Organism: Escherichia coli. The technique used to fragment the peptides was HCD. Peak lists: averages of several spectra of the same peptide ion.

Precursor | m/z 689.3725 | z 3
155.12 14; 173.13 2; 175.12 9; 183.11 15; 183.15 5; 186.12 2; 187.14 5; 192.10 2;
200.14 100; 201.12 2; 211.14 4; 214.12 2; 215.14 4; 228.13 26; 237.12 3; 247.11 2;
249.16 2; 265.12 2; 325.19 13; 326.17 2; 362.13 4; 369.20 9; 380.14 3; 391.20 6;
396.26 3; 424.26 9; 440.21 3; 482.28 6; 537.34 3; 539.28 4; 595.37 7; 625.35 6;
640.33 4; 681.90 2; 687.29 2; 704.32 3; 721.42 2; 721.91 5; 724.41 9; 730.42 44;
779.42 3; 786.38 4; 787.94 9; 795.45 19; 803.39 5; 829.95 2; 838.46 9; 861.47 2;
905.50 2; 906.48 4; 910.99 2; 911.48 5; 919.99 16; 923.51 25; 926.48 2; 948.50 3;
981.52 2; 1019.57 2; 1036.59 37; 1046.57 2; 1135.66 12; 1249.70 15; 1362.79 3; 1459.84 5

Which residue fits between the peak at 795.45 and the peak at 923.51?
Gap: 128.06 | Match: glutamine (Q) | Residue mass: 128.06

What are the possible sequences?
- NIYTDPLNVLQAELLH(cam)R, firm, 99%

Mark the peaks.
- 175.12: y1
- 183.15: internal-PL-CO
- 186.12: internal-NV-CO
- 200.14: a2
- 211.14: internal-PL
- 214.12: internal-NV
- 228.13: b2
- 237.12: internal-YT-CO
- 247.11: internal-YT-H2O
- 265.12: internal-YT
- 325.19: internal-PLN
- 326.17: internal-DPL
- 362.13: internal-YTD-H2O
- 369.20: y2
- 380.14: internal-YTD
- 391.20: b3
- 424.26: internal-PLNV
- 440.21: internal-DPLN
- 482.28: y3
- 537.34: internal-PLNVL
- 595.37: y4
- 625.35: y10(2+)
- 681.90: y11(2+)
- 687.29: b6-NH3
- 704.32: b6
- 721.42: y12-H2O(2+)
- 721.91: y12-NH3(2+)
- 724.41: y5
- 730.42: y12(2+)
- 779.42: y13-NH3(2+)
- 787.94: y13(2+)
- 795.45: y6
- 829.95: y14-NH3(2+)
- 838.46: y14(2+)
- 905.50: y7-H2O
- 906.48: y7-NH3
- 910.99: y15-H2O(2+)
- 911.48: y15-NH3(2+)
- 919.99: y15(2+)
- 923.51: y7
- 1019.57: y8-NH3
- 1036.59: y8
- 1135.66: y9
- 1249.70: y10
- 1362.79: y11
- 1459.84: y12